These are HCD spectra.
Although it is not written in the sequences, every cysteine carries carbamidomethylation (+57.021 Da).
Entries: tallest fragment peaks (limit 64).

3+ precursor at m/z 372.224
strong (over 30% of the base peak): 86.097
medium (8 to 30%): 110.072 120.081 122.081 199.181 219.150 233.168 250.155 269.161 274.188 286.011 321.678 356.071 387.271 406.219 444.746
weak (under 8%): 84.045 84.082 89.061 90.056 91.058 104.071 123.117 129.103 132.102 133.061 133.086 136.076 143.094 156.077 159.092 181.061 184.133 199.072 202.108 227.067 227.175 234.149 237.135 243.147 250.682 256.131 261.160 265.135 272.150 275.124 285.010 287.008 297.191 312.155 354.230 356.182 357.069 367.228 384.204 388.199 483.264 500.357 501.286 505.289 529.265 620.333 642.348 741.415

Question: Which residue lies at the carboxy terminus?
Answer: Leucine or isoleucine (L/I).

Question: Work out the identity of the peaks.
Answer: {"86.097": "L/I immonium", "110.072": "H immonium", "120.081": "F immonium", "321.678": "y5^2", "199.181": "a2", "269.161": "y2", "444.746": "y7^2", "406.219": "y3", "642.348": "y5", "261.160": "internal LF", "237.135": "internal VH", "505.289": "y4", "275.124": "internal HH", "741.415": "y6", "501.286": "y8^2", "384.204": "internal FVH", "227.175": "b2", "132.102": "y1"}

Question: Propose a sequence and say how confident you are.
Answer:
  LLFVHVHHL, probability 99%